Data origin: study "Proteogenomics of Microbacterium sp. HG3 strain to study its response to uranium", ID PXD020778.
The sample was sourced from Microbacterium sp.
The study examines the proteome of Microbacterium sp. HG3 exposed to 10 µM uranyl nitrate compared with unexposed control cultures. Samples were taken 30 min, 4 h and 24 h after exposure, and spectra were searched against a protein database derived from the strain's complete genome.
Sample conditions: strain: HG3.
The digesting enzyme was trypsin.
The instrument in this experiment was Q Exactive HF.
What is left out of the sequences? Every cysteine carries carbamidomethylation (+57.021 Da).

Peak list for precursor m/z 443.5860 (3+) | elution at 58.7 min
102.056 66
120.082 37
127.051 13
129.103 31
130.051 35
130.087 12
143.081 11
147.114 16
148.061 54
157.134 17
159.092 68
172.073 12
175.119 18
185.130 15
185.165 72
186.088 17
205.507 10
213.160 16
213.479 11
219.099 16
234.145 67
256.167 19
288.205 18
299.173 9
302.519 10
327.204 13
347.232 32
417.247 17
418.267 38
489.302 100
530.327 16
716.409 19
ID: VIGQEEAIAALSK, very strong
Formula: C58H101N15O20; Calculated monoisotopic mass: 1327.7347 Da; Bond coverage: 6 of 12; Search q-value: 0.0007
Fragment assignments: 147.114 y1; 234.145 y2; 347.232 y3; 418.267 y4; 489.302 y5; 213.160 b2; 129.103 y1-H2O; 130.087 y1-NH3; 185.165 a2; 256.167 int(AIA); 299.173 int(IGQ); 327.204 int(AIAA); 102.056 immonium E